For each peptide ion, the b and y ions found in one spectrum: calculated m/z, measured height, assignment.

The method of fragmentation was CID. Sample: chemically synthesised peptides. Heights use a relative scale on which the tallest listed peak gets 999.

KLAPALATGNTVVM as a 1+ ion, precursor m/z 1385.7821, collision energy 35
410.276	3	b4
449.243	3	y4
481.313	9	b5
563.286	3	y5
594.397	74	b6
620.307	12	y6
665.434	115	b7
721.355	17	y7
766.482	78	b8
792.392	30	y8
823.504	46	b9
905.476	14	y9
937.547	103	b10
976.513	10	y10
1038.594	136	b11
1073.566	173	y11
1137.663	612	b12
1144.603	68	y12
1236.731	999	b13
1257.687	24	y13

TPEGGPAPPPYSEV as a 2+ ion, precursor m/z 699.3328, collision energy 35
199.108	5	b2
247.129	11	y2
328.150	16	b3
334.161	38	y3
385.172	7	b4
442.193	14	b5
497.224	4	y4
539.246	6	b6
594.277	30	y5
610.283	999	b7
691.330	112	y6
707.336	31	b8
788.383	955	y7
804.389	35	b9
859.420	6	y8
901.441	3	b10
956.472	13	y9
1013.494	16	y10
1064.505	241	b11
1070.515	46	y11
1151.537	103	b12
1280.579	57	b13
1296.611	1	y13

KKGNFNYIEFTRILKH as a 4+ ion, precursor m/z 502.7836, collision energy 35
156.077	206	y1
199.132	7	y3^2+
222.818	1	y5^3+
256.501	2	y6^3+
257.197	14	b2
284.172	19	y2
288.169	11	b5^2+
305.524	71	y7^3+
314.219	120	b3
322.512	57	b8^3+
333.724	8	y5^2+
345.190	59	b6^2+
348.538	6	y8^3+
365.526	9	b9^3+
384.248	26	y6^2+
386.233	112	y9^3+
397.256	19	y3
414.549	1	b10^3+
426.722	127	b7^2+
428.262	32	b4
440.587	96	y10^3+
448.231	4	b11^3+
457.782	179	y7^2+
478.602	38	y11^3+
483.264	283	b8^2+
510.340	20	y4
522.303	870	y8^2+
527.624	34	y12^3+
537.960	21	b13^3+
547.785	76	b9^2+
565.639	3	y13^3+
575.330	144	b5
578.846	999	y9^2+
618.353	519	b15^3+
621.319	37	b10^2+
627.344	108	y15^3+
660.377	736	y10^2+
666.441	8	y5
689.373	48	b6
717.399	50	y11^2+
749.894	18	b12^2+
767.489	10	y6
790.933	2	y12^2+
806.436	83	b13^2+
847.954	4	y13^2+
852.436	34	b7
862.978	433	b14^2+
876.465	2	y14^2+
914.557	9	y7
965.520	7	b8
1043.600	1	y8
1094.563	1	b9

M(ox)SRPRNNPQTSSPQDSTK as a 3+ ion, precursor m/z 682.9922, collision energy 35
235.075	47	b2
248.160	86	y2
335.193	573	y3
338.169	33	y6^2+
379.690	70	b6^2+
381.685	24	y7^2+
391.176	65	b3
425.201	30	y8^2+
436.711	175	b7^2+
450.219	159	y4
475.725	31	y9^2+
485.238	148	b8^2+
488.229	31	b4
539.754	51	y10^2+
549.267	214	b9^2+
578.278	64	y5
588.281	303	y11^2+
599.791	226	b10^2+
643.307	489	b11^2+
644.330	300	b5
645.302	129	y12^2+
675.331	999	y6
702.323	85	y13^2+
735.349	144	b13^2+
758.373	14	b6
762.363	179	y7
780.374	46	y14^2+
849.395	330	y8
872.416	91	b7
906.951	202	y16^2+
950.932	794	b17^2+
969.468	114	b8
1078.501	110	y10
1175.554	218	y11
1289.597	73	y12
1403.640	9	y13